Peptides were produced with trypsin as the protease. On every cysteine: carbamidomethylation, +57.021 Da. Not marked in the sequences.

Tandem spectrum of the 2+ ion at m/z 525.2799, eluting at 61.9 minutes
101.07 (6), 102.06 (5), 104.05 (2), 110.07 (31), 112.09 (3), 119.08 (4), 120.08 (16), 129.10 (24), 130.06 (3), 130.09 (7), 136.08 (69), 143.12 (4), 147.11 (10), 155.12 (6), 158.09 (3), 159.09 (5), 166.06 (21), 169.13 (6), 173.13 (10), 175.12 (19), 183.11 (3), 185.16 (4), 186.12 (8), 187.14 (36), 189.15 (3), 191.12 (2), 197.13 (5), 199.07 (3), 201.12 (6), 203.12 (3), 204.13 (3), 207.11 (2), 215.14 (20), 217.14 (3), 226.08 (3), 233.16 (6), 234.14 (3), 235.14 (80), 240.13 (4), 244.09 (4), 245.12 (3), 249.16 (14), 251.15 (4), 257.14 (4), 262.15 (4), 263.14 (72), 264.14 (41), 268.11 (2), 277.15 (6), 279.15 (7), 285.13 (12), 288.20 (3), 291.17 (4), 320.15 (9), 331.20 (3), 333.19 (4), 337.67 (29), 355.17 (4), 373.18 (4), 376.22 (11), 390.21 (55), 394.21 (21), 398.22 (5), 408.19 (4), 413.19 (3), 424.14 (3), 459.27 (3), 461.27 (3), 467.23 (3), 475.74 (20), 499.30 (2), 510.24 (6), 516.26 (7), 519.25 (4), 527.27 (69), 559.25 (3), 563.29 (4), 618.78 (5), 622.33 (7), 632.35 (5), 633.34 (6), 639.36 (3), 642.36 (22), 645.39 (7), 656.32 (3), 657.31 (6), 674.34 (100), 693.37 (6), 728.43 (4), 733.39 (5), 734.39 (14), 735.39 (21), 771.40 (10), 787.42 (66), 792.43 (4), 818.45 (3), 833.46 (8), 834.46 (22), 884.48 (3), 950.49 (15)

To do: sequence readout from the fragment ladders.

The precursor ion (m/z 525.2799, charge 2+) has a neutral mass of 1048.545 Da.

With water plus a proton (19.018) as the starting point, the y ladder from the C-terminus reads:
y1 175.12: +156.10 = R
y2 262.15: +87.03 = S
y3 333.19: +71.04 = A
y4 390.21: +57.02 = G
y5 527.27: +137.06 = H
y6 674.34: +147.07 = F
y7 787.42: +113.08 = L/I
y8 950.49: +163.07 = Y
Remaining mass between the last y ion and MH+: 99.06 = V

The b ladder begins at 1.007 (a proton) and is read from the N-terminus:
b2 263.14: +262.13 = possibly V + Y
b3 376.22: +113.08 = L/I

Record: peptide VYIFHGASR, matched; mass 1048.545 Da, calculated. These steps cannot tell L from I.

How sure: 0.99
Assignments: 175.12 is y1, 262.15 is y2, 333.19 is y3, 390.21 is y4, 527.27 is y5, 264.14 is y5 2+, 674.34 is y6, 337.67 is y6 2+, 787.42 is y7, 394.21 is y7 2+, 950.49 is y8, 475.74 is y8 2+, 263.14 is b2, 376.22 is b3, 158.09 is y1-NH3, 373.18 is y4-NH3, 510.24 is y5-NH3, 656.32 is y6-H2O, 657.31 is y6-NH3, 467.23 is y8-NH3 2+, 235.14 is a2, 249.16 is internal YI-CO, 257.14 is internal FH-CO, 277.15 is internal YI, 285.13 is internal FH, 398.22 is internal IFH, 413.19 is internal FHGA, 110.07 is imm H, 112.09 is imm R-NH3, 120.08 is imm F, 136.08 is imm Y